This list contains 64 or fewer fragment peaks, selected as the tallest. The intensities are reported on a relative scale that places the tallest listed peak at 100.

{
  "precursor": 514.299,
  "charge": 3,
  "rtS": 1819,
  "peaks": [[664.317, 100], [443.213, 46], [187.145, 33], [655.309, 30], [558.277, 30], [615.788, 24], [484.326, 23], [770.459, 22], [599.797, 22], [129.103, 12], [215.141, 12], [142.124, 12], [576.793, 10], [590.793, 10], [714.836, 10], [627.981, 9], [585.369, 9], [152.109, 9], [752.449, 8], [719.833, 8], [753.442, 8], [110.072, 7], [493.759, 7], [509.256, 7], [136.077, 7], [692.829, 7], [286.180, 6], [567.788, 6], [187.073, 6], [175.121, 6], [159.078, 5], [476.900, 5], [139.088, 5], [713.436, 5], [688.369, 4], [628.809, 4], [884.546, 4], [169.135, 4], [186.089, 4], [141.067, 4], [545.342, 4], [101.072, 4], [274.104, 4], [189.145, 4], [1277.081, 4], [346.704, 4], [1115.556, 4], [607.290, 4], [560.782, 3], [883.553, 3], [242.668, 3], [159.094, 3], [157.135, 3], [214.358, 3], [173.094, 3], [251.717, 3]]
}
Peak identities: 175.121: y1 | 484.326: y4 | 242.668: y4^2+ | 713.436: y6 | 770.459: y7 | 883.553: y8 | 187.073: b2 | 274.104: b3 | 752.449: y7-H2O | 159.078: a2 | 101.072: imm(Q)
Call: ADSVTALIGQTPVIR
Reliability: 0.99
Mods: none
Molecular formula: C67H117N19O22
Calculated mass: 1539.8621 Da
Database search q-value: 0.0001
From protein: Cysteine synthase (DEACI_2343, A0A8S0XBV4)
Position in protein: 7-21
Taxon: Acididesulfobacillus acetoxydans
Measured neutral mass: 1539.875 Da

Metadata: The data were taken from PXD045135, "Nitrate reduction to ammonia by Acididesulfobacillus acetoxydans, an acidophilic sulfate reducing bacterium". The sample was prepared from Acididesulfobacillus acetoxydans. Sample conditions: strain: DSM 29876; material: cells; medium: anoxic basal medium with glycerol and yeast extract; time: mid-exponential phase; treatment: sulfate as electron acceptor (20 mM sulfate). Digestion of the proteins employed trypsin. Run on Orbitrap Exploris 480, fragmented with HCD.